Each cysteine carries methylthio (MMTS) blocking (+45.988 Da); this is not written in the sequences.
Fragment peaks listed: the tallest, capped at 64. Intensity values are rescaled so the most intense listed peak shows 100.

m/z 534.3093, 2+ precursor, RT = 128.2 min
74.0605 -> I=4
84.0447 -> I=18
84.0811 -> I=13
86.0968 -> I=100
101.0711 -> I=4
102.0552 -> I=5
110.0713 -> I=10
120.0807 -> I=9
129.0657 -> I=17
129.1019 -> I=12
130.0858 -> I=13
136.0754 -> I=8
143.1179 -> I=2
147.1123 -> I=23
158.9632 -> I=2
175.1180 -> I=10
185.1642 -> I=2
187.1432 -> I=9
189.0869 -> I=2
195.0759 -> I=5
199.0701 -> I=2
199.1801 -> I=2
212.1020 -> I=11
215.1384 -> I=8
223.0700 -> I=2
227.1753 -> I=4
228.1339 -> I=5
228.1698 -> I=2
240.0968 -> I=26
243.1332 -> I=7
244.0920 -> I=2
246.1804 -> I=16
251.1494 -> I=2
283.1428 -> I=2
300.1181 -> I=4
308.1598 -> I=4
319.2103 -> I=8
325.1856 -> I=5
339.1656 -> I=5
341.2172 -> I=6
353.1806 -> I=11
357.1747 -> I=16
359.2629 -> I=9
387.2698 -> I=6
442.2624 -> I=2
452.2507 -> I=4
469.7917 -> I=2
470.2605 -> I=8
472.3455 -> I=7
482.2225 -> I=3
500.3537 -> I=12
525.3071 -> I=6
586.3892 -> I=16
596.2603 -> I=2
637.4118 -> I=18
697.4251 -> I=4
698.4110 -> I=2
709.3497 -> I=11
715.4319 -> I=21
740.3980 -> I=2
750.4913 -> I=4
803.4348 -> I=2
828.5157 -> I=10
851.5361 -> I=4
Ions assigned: a1 84.0447, imm. K-NH3 84.0811, imm. L/I 86.0968, imm. Q 101.0711, imm. E 102.0552, y1-H2O 129.1019, y1-NH3 130.0858, y1 147.1123, internal-LL-CO 199.1801, a2 212.1020, internal-LE-CO 215.1384, b2-NH3 223.0700, internal-LL 227.1753, internal-NL 228.1339, y2-H2O 228.1698, b2 240.0968, internal-LE 243.1332, internal-EN 244.0920, y2 246.1804, a3 325.1856, internal-LEN-H2O 339.1656, internal-NLL 341.2172, b3 353.1806, internal-LEN 357.1747, y3 359.2629, internal-LENL 470.2605, y4 472.3455, b4 482.2225, y5 586.3892, b5 596.2603, y6-H2O 697.4251, y6-NH3 698.4110, b6 709.3497, y6 715.4319, y7 828.5157
Call: [Gln->pyro-Glu]-QQLENLLVK
Estimated probability: 0.99
Modified residues: cyclisation to pyroglutamate on the N-terminus | Formula: C48H82N12O15 | Calculated mass: 1066.6023 Da | Explained intensity: 71% | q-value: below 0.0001 | Measured neutral mass: 1066.604 Da | Order not fixed by the main ion series: Q1-Q2

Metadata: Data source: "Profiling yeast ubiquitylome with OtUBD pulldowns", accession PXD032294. The sample comes from Saccharomyces cerevisiae. Protease used: trypsin. Instrument used: Q Exactive.